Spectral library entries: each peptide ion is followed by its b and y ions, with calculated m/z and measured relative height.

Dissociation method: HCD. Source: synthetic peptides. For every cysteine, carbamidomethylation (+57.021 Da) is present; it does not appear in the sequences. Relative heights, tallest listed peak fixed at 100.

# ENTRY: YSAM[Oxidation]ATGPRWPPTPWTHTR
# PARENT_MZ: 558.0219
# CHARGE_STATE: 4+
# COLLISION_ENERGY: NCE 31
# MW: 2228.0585
Product m/z | I(rel) | Annotation
----- | ----- | -----
175.119 | 34 | y1
207.116 | 15 | y3^2+
251.103 | 27 | b2
257.640 | 6 | y4^2+
276.167 | 11 | y2
399.206 | 71 | y6^2+
413.226 | 23 | y3
498.257 | 6 | y8^2+
514.273 | 58 | y4
530.276 | 16 | y13^3+
546.783 | 17 | y9^2+
569.261 | 10 | b10^2+
587.638 | 7 | y15^3+
636.649 | 10 | y16^3+
639.823 | 6 | y10^2+
660.328 | 10 | y17^3+
689.339 | 12 | y18^3+
700.353 | 54 | y5
716.838 | 11 | b13^2+
766.399 | 14 | y12^2+
794.910 | 29 | y13^2+
797.405 | 100 | y6
845.434 | 42 | y14^2+
880.953 | 52 | y15^2+
954.470 | 8 | y16^2+
995.506 | 20 | y8

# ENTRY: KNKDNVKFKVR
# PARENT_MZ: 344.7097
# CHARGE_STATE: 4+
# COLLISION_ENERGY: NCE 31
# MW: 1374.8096
Product m/z | I(rel) | Annotation
----- | ----- | -----
175.119 | 51 | y1
186.124 | 11 | b3^2+
201.645 | 4 | y3^2+
243.145 | 11 | b2
243.637 | 1 | b4^2+
274.187 | 86 | y2
275.179 | 21 | y4^2+
297.524 | 1 | y7^3+
335.866 | 1 | y8^3+
339.227 | 26 | y5^2+
371.240 | 1 | b3
378.565 | 6 | y9^3+
388.761 | 17 | y6^2+
402.282 | 71 | y3
414.240 | 1 | b7^2+
416.579 | 31 | y10^3+
445.782 | 17 | y7^2+
486.267 | 2 | b4
487.775 | 2 | b8^2+
503.296 | 35 | y8^2+
549.351 | 100 | y4
567.343 | 16 | y9^2+
677.446 | 28 | y5
699.378 | 3 | b6
776.514 | 4 | y6
890.557 | 4 | y7

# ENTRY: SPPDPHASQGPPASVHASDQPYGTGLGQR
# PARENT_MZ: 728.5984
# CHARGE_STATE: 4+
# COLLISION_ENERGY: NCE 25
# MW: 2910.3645
Product m/z | I(rel) | Annotation
----- | ----- | -----
175.119 | 3 | y1
185.092 | 40 | b2
282.145 | 2 | b3
316.180 | 2 | y6^2+
360.199 | 7 | y3
397.172 | 15 | b4
459.209 | 3 | b9^2+
473.283 | 3 | y4
474.749 | 26 | y9^2+
487.720 | 7 | b10^2+
530.305 | 13 | y5
536.246 | 5 | b11^2+
614.303 | 2 | y18^3+
631.352 | 8 | y6
646.654 | 10 | y19^3+
655.301 | 19 | b20^3+
665.661 | 2 | y20^3+
675.326 | 3 | y13^2+
687.652 | 6 | b21^3+
688.374 | 40 | y7
702.321 | 7 | b7
743.855 | 4 | y14^2+
806.723 | 3 | y24^3+
839.074 | 52 | y25^3+
851.437 | 9 | y8
872.424 | 2 | y17^2+
877.416 | 3 | y26^3+
909.767 | 100 | y27^3+
917.411 | 3 | b9
918.419 | 5 | b19^2+
920.950 | 16 | y18^2+
948.490 | 17 | y9
969.477 | 9 | y19^2+
974.433 | 10 | b10
982.448 | 37 | b20^2+
997.988 | 8 | y20^2+
1076.548 | 3 | y10
1105.533 | 4 | y22^2+
1141.051 | 4 | y23^2+
1278.607 | 3 | y12

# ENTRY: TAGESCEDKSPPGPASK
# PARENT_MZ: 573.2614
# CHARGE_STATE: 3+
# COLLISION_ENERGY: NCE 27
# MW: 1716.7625
Product m/z | I(rel) | Annotation
----- | ----- | -----
147.113 | 2 | y1
173.092 | 25 | b2
230.114 | 3 | b3
234.145 | 2 | y2
327.184 | 7 | y7^2+
359.156 | 2 | b4
402.235 | 2 | y4
533.211 | 3 | b10^2+
556.309 | 5 | y6
653.362 | 9 | y7
680.314 | 11 | y13^2+
740.394 | 2 | y8
744.835 | 6 | y14^2+
773.346 | 100 | y15^2+
808.865 | 14 | y16^2+

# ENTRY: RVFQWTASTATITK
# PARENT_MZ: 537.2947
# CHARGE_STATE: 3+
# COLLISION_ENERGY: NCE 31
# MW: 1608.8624
Product m/z | I(rel) | Annotation
----- | ----- | -----
147.113 | 15 | y1
248.160 | 15 | y2
256.177 | 4 | b2
266.156 | 4 | b4^2+
317.692 | 2 | y6^2+
359.195 | 6 | b5^2+
361.245 | 8 | y3
403.245 | 15 | b3
409.719 | 12 | b6^2+
462.292 | 15 | y4
531.304 | 100 | b4
533.329 | 23 | y5
539.277 | 1 | b9^2+
540.290 | 1 | y10^2+
634.377 | 24 | y6
717.383 | 43 | b5
721.409 | 69 | y7
792.446 | 69 | y8
818.431 | 20 | b6
889.468 | 12 | b7
893.494 | 23 | y9
976.500 | 2 | b8
1079.573 | 3 | y10

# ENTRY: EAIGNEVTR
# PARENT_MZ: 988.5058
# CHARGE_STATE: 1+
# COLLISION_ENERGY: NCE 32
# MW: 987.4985
Product m/z | I(rel) | Annotation
----- | ----- | -----
175.119 | 100 | y1
276.167 | 15 | y2
375.235 | 48 | y3
485.235 | 23 | b5
614.278 | 38 | b6
713.346 | 24 | b7
859.463 | 68 | y8

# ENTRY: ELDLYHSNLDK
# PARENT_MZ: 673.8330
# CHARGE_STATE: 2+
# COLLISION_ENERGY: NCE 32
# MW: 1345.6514
Product m/z | I(rel) | Annotation
----- | ----- | -----
147.113 | 42 | y1
243.134 | 17 | b2
262.140 | 42 | y2
357.182 | 14 | y6^2+
358.161 | 53 | b3
375.224 | 9 | y3
429.703 | 1 | b7^2+
438.714 | 16 | y7^2+
471.245 | 10 | b4
489.267 | 17 | y4
495.256 | 22 | y8^2+
552.770 | 39 | y9^2+
576.299 | 73 | y5
609.312 | 20 | y10^2+
634.308 | 3 | b5
713.358 | 100 | y6
771.367 | 10 | b6
858.399 | 12 | b7
876.421 | 80 | y7
972.442 | 8 | b8
989.505 | 23 | y8
1085.526 | 6 | b9
1104.532 | 55 | y9
1200.553 | 12 | b10
1217.616 | 2 | y10

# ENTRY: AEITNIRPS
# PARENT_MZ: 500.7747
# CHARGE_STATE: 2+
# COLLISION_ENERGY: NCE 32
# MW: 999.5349
Product m/z | I(rel) | Annotation
----- | ----- | -----
106.050 | 2 | y1
201.087 | 49 | b2
203.103 | 16 | y2
314.171 | 5 | b3
344.193 | 2 | y6^2+
359.204 | 14 | y3
400.735 | 2 | y7^2+
415.219 | 3 | b4
472.288 | 16 | y4
586.331 | 40 | y5
687.378 | 100 | y6
798.447 | 6 | b7
800.462 | 56 | y7
929.505 | 2 | y8

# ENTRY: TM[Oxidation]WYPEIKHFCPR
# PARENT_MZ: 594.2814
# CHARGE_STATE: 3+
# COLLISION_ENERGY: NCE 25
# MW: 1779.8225
Product m/z | I(rel) | Annotation
----- | ----- | -----
249.090 | 21 | b2
358.668 | 7 | y5^2+
422.716 | 1 | y6^2+
432.202 | 1 | y3
435.170 | 6 | b3
479.258 | 4 | y7^2+
579.271 | 5 | y4
592.306 | 58 | y9^2+
598.233 | 1 | b4
673.837 | 29 | y10^2+
716.330 | 8 | y5
766.877 | 100 | y11^2+
840.395 | 4 | y12^2+
844.425 | 3 | y6
957.509 | 1 | y7
1183.604 | 7 | y9

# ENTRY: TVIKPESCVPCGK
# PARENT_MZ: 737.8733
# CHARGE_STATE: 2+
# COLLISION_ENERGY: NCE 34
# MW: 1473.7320
Product m/z | I(rel) | Annotation
----- | ----- | -----
147.113 | 8 | y1
201.123 | 54 | b2
204.134 | 9 | y2
314.207 | 5 | b3
364.165 | 14 | y3
461.218 | 100 | y4
517.226 | 9 | y9^2+
539.355 | 1 | b5
560.286 | 7 | y5
581.273 | 12 | y10^2+
637.815 | 1 | y11^2+
720.317 | 6 | y6
807.349 | 12 | y7
915.460 | 1 | b8
936.391 | 4 | y8
1014.529 | 3 | b9
1033.444 | 63 | y9
1161.539 | 12 | y10
1274.623 | 3 | y11

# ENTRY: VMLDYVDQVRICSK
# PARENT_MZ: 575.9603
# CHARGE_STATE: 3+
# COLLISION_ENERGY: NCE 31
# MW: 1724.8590
Product m/z | I(rel) | Annotation
----- | ----- | -----
147.113 | 9 | y1
231.116 | 27 | b2
234.145 | 6 | y2
344.200 | 2 | b3
394.175 | 6 | y3
445.747 | 6 | y7^2+
459.227 | 2 | b4
503.261 | 6 | y8^2+
507.260 | 2 | y4
552.795 | 14 | y9^2+
634.327 | 40 | y10^2+
663.361 | 9 | y5
691.840 | 58 | y11^2+
748.382 | 100 | y12^2+
762.429 | 5 | y6
813.903 | 24 | y13^2+
890.488 | 10 | y7
1005.515 | 23 | y8
1104.583 | 7 | y9
1267.646 | 3 | y10
1382.673 | 4 | y11

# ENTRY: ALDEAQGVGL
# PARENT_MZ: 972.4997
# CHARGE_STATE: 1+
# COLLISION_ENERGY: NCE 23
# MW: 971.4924
Product m/z | I(rel) | Annotation
----- | ----- | -----
429.198 | 4 | b4
473.272 | 17 | y5
500.235 | 10 | b5
544.309 | 5 | y6
628.294 | 26 | b6
673.352 | 6 | y7
685.315 | 24 | b7
784.384 | 100 | b8
841.405 | 18 | b9